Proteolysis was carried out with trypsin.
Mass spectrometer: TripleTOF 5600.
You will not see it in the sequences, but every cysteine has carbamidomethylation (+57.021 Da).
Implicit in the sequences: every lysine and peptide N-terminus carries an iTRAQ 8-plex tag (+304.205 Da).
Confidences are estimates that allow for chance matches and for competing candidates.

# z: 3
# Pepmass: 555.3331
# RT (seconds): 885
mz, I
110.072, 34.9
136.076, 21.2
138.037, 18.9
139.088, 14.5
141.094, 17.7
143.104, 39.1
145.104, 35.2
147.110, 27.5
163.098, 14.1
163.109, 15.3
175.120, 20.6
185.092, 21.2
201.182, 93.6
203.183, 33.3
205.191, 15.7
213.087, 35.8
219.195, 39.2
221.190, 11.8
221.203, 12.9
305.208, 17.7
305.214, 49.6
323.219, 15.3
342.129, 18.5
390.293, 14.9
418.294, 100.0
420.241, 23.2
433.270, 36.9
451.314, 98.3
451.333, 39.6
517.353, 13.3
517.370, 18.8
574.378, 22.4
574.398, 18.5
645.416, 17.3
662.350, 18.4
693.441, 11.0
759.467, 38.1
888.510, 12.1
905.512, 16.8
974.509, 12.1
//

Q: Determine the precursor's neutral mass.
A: In daltons, 1662.977, from (m/z − 1.00728) × 3.

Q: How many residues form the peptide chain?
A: Residue count: 10.

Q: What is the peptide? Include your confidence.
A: IVGANPDEIK, probability 0.99

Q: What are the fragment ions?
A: [(305.21, "cleaved tag"), (342.13, "int PDE"), (390.29, "a1"), (418.29, "b1"), (451.31, "y1"), (517.37, "b2"), (574.38, "b3"), (645.42, "b4"), (693.44, "y3"), (759.47, "b5"), (888.51, "y5-NH3"), (905.51, "y5")]